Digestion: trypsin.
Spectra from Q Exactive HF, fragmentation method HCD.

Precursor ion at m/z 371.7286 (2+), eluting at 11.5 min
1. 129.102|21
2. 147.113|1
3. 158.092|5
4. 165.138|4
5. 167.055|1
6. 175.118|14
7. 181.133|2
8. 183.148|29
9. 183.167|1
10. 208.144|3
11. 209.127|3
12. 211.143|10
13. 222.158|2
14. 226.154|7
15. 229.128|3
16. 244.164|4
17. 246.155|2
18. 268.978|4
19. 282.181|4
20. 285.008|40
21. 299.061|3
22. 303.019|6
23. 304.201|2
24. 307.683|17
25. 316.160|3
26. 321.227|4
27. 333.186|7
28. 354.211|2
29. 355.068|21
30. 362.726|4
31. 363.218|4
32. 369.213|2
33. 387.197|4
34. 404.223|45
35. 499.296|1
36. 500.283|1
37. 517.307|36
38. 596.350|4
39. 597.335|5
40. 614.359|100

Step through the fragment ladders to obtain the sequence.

The precursor at m/z 371.7286 with charge 2+ has a neutral mass of 741.443 Da.

y series from the C-terminal end, starting value H2O + H+ (19.018):
y1 175.118: +156.100 = R
y2 246.155: +71.037 = A
y3 333.186: +87.031 = S
y4 404.223: +71.037 = A
y5 517.307: +113.084 = L/I
y6 614.359: +97.052 = P
How far from the last y ion to MH+? 128.09 = K

Match = KPIASAR, mass (calc.) = 741.450 Da. Caveat: nothing in these steps tells L from I.

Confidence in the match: 0.99
Assignments: y1-17 (158.092) | y1 (175.118) | int(PI-28) (183.148) | b2-18 (208.144) | b2-17 (209.127) | int(PI) (211.143) | b2 (226.154) | y2-17 (229.128) | y2 (246.155) | int(PIA) (282.181) | y6(2+) (307.683) | y3-17 (316.160) | b3-18 (321.227) | y3 (333.186) | p-18(2+) (362.726) | p-17(2+) (363.218) | int(PIAS) (369.213) | y4-17 (387.197) | y4 (404.223) | y5-18 (499.296) | y5-17 (500.283) | y5 (517.307) | y6-18 (596.350) | y6-17 (597.335) | y6 (614.359)